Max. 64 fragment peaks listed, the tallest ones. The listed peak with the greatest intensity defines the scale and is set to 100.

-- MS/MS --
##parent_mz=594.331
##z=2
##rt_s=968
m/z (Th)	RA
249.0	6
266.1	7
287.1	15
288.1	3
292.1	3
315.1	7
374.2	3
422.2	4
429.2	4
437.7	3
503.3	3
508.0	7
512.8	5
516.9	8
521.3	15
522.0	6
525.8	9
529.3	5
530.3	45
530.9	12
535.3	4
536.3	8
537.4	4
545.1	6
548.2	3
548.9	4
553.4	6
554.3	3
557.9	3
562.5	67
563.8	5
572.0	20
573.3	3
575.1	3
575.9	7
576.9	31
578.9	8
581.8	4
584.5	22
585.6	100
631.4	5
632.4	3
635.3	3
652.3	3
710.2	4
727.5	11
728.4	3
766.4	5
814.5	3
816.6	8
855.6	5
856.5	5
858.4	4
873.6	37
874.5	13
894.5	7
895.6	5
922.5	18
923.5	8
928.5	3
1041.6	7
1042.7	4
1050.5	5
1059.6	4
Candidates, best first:
1. (cam)-AWGGKKENLK | likely
Explained peaks:
287.1	a2
315.1	b2
374.2	y3
429.2	b4
503.3	y4
521.3	b9(2+) or y9-18(2+)
530.3	y9(2+)
585.6	parent-18(2+)
631.4	y5
632.4	y5 M+1
814.5	b7
816.6	y7
855.6	y8-18
873.6	y8
874.5	y8 M+1
928.5	b8
1059.6	y9

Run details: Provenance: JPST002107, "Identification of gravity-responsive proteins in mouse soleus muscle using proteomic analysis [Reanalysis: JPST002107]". The sample comes from Mus musculus. Digestion was done with trypsin. Setup: LTQ Orbitrap Elite, CID. Fragment m/z values are accurate only to about 0.5.